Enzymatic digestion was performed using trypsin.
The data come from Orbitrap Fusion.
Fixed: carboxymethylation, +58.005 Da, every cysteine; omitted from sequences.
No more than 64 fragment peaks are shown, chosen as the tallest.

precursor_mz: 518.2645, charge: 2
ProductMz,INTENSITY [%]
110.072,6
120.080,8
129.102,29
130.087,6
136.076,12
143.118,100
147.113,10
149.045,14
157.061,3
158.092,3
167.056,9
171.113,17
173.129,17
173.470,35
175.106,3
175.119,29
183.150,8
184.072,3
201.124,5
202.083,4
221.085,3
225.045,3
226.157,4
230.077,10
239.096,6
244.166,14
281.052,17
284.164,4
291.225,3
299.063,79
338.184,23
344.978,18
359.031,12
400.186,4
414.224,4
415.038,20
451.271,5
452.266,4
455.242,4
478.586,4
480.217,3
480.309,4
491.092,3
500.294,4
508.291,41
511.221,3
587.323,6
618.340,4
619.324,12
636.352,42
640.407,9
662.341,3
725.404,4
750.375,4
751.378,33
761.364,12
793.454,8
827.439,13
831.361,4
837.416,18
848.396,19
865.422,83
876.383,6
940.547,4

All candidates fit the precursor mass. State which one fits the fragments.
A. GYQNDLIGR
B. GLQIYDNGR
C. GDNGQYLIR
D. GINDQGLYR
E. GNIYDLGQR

Answer: D (GINDQGLYR). Matched ions (b and y): 1 for A, 3 for B, 1 for C, 9 for D and 2 for E.

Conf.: near certain, 99%
Ion assignments: y1 +R at 175.12 | y2 +Y at 338.18 | y3 +L at 451.27 | y4 +G at 508.29 | y5 +Q at 636.35 | y6 +D at 751.38 | y7 +N at 865.42 | b2 +GI at 171.11 | b4 +ND at 400.19 | y1-NH3 at 158.09 | y5-NH3 at 619.32 | y7-NH3 at 848.40 | b5-NH3 at 511.22 | a2 at 143.12 | int. ND-CO at 202.08 | int. ND at 230.08 | immonium Y at 136.08